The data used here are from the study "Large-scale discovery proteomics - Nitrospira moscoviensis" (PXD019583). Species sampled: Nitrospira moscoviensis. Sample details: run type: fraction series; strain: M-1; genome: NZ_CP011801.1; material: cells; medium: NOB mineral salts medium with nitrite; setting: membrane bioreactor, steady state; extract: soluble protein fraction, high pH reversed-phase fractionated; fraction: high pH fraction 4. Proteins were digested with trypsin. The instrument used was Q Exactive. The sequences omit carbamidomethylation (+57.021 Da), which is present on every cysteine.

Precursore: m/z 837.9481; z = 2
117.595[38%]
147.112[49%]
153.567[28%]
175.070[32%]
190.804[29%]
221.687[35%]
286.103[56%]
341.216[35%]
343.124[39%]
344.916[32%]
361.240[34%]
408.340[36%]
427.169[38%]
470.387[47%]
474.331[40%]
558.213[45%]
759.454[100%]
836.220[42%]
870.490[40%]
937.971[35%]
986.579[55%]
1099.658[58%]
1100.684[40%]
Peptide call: DSTGSGALVQGVELTLK (confidence 0.90)
PTMs: none
Molecular formula: C71H123N19O27
Calculated mass: 1673.8836 Da
Backbone bonds with an ion: 5 of 16
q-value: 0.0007
Protein match: Protein GrpE (grpE, A0A0K2GD65)
Location: 110-126
Organism: Nitrospira moscoviensis
Neutral mass: 1673.882 Da
Stretches of unproven order: D1-A7, V9-Q10, G11-L14, T15-L16
Interpreted peaks:
| m/z | ion |
|---|---|
| 147.112 | y1 |
| 175.070 | a2 |
| 286.103 | b3-H2O |
| 341.216 | internal LVQ |
| 343.124 | b4-H2O |
| 361.240 | y3 |
| 558.213 | b7-H2O |
| 759.454 | y7 |
| 870.490 | y8-NH3 |
| 986.579 | y9 |
| 1099.658 | y10 |